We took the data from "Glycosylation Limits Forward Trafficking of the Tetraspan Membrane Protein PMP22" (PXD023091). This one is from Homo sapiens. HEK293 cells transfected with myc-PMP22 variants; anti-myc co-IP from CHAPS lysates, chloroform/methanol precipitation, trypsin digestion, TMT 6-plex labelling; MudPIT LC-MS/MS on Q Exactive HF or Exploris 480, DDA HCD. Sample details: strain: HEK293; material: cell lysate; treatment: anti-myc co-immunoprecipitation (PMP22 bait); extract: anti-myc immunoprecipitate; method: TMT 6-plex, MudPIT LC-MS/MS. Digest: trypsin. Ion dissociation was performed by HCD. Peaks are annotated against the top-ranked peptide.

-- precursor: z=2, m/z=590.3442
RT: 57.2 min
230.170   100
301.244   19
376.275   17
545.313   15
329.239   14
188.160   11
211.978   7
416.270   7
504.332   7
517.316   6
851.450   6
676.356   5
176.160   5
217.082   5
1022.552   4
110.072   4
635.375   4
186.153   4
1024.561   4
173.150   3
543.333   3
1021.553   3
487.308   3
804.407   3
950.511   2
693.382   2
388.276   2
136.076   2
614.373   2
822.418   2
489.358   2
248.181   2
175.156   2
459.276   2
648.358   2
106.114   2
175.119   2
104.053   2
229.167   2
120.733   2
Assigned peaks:
mz,ion
376.275,y1 +K[TMT6plex]
693.382,y4 +MDA
851.450,y6 +AS
329.239,b1 +[TMT6plex]-V
487.308,b3 +AS
804.407,b6 +MDA
545.313,y3-NH3
676.356,y4-NH3
301.244,a1
104.053,M immonium
230.170,intact tag
Best hit: [TMT6plex]-VASMDAK[TMT6plex]
Certainty: moderate
Observed mass: 1178.674 Da